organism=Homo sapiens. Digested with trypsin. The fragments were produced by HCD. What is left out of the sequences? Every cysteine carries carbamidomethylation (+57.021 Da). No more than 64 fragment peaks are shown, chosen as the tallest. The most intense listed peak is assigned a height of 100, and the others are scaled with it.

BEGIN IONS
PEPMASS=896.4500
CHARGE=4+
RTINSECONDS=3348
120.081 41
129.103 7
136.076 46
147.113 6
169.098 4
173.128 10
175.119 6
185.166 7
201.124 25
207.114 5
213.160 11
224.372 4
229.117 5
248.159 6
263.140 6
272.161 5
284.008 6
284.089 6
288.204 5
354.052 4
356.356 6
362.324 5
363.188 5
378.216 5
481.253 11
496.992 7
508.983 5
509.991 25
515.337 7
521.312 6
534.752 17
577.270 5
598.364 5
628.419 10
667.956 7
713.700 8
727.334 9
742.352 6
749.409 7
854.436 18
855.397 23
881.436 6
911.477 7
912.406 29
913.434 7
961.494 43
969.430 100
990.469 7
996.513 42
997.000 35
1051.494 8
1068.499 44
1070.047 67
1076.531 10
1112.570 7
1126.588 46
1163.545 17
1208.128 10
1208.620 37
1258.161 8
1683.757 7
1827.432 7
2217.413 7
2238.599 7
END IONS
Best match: SLAPMDAPRYQHGIAVIGNFLYVVGGQSNYDTK picked at isotope +1 (confidence 90%)
Modified residues: none
Share of listed intensity explained: 63%
Bonds covered: 15 of 32
Stretches of unproven order: S1-L2, P4-V16, G18-N19, G26-Q27, S28-Y30
Ion assignments: Imm-F = 120.081 | y1-H2O = 129.103 | Imm-Y = 136.076 | y1 = 147.113 | internal-AP = 169.098 | a2 = 173.128 | internal-VI-CO = 185.166 | b2 = 201.124 | internal-VI = 213.160 | y2 = 248.159 | internal-YV = 263.140 | b3 = 272.161 | y3 = 363.188 | y10++ = 534.752 | b20+++ = 713.700 | y6 = 727.334 | b16++ = 854.436 | y16++ = 881.436 | y8 = 912.406 | y9 = 969.430 | b19++ = 996.513 | y10 = 1068.499 | b20++ = 1070.047 | b21++ = 1126.588 | b22++ = 1208.128 | b22++ 13C = 1208.620